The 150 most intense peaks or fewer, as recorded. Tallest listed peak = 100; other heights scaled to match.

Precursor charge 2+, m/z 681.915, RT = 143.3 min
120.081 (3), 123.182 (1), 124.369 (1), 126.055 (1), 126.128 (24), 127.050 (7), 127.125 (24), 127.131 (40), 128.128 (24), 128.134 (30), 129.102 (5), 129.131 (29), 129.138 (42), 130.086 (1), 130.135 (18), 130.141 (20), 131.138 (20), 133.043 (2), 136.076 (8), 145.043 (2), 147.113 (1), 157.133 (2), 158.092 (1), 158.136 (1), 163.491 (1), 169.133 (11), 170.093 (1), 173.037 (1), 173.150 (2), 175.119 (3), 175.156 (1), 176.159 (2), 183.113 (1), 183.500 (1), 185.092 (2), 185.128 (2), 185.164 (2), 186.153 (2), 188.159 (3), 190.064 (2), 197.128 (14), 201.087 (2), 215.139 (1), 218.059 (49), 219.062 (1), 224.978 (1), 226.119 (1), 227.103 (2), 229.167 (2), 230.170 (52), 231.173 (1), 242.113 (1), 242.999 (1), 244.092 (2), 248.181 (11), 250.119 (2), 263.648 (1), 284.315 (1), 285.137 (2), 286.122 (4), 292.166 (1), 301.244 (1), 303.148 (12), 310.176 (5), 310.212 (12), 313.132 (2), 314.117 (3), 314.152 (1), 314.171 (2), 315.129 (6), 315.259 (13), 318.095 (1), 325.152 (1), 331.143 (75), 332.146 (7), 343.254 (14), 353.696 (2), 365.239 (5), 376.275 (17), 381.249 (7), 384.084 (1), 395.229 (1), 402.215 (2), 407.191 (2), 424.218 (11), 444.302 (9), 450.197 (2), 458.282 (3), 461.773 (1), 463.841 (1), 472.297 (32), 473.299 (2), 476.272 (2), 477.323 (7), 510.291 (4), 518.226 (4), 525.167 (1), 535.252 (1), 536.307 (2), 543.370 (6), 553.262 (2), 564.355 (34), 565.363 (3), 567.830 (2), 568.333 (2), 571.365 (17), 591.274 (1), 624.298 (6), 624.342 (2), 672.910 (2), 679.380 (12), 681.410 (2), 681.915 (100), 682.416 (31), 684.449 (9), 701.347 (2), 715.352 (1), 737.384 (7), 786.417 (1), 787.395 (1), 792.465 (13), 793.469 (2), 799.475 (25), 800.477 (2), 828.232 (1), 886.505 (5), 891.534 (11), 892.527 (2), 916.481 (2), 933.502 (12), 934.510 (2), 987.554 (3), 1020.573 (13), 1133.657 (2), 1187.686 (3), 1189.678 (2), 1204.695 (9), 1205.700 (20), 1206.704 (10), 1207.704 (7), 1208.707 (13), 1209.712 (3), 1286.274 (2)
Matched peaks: y_1 +K[TMT6plex] = 376.275; y_2 +T = 477.323; y_3 +S = 564.355; y_4 +D = 679.380; y_5 +L = 792.465; y_6 +V = 891.534; y_7 +E = 1020.573; b_1 +[TMT6plex]-L = 343.254; b_2 +E = 472.297; b_3 +V = 571.365; b_4 +L = 684.449; b_5 +D = 799.475; b_6 +S = 886.505; b_7 +T = 987.554; a_1 = 315.259; a_2 = 444.302; a_3 = 543.370; prec-H2O++ = 672.910; prec++ = 681.915; intact tag = 230.170; reporter = 126.128; reporter = 127.125; reporter = 127.131; reporter = 128.128; reporter = 128.134; reporter = 129.131; reporter = 129.138; reporter = 130.135; reporter = 130.141; reporter = 131.138; intact tag 13C = 231.173; b_2 13C = 473.299; y_3 13C = 565.363; prec++ 13C = 682.416; y_5 13C = 793.469; b_5 13C = 800.477
Top hit: [TMT6plex]-LEVLDSTK[TMT6plex]
Estimated confidence: 99%
Competing matches: none
Mods: a TMT 6/10/11-plex tag on the N-terminus and a TMT 6/10/11-plex tag on K8; Calculated mass: 1361.8172 Da

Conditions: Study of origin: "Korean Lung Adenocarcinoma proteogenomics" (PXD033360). Taxonomy: Homo sapiens. Experimental condition: material: lung tissue; clinical group: never-smoker lung adenocarcinoma without EGFR or ALK alteration; extract: tryptic peptides, high-pH reversed-phase fraction, global proteome; fraction: 24. The protease used was trypsin. Instrument used: Q Exactive. Fragmentation used: HCD.